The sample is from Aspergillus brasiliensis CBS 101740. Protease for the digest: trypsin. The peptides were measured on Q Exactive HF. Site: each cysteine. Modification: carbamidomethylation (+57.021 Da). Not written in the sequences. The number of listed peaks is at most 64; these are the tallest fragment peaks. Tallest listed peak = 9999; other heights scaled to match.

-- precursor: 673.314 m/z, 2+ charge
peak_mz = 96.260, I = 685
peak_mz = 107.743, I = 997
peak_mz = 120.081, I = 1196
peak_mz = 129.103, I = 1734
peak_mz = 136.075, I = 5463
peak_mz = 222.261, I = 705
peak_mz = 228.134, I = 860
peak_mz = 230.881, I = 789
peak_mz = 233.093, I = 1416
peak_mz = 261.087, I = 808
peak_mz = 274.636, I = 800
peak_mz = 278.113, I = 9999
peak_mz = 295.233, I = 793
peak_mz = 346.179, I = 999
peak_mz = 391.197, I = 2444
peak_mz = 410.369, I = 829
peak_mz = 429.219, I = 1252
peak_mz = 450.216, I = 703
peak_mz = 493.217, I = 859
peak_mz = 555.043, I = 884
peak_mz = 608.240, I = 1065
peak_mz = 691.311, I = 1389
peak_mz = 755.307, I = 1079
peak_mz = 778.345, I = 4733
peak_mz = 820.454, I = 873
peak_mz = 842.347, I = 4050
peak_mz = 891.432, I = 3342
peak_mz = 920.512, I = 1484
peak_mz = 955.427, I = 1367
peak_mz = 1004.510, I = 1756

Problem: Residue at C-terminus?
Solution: Arginine, i.e. R.

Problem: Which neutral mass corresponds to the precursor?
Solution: It comes to 1344.613 Da, via (m/z − 1.00728) × 2.

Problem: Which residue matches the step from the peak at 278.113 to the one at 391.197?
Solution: The gap is 113.084, which matches leucine or isoleucine (L/I), residue mass 113.084.

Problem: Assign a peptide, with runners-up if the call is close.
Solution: YNLLSFDGGGM[Oxidation]R, probability 99%

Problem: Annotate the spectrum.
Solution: 120.081 immonium F; 136.075 immonium Y; 228.134 int NL; 261.087 b2-17; 278.113 b2; 391.197 b3; 429.219 y5-64; 493.217 y5; 608.240 y6; 691.311 y7-64; 755.307 y7; 778.345 y8-64; 842.347 y8; 891.432 y9-64; 955.427 y9; 1004.510 y10-64

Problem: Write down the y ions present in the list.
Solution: y5, y6, y7, y8 and y9.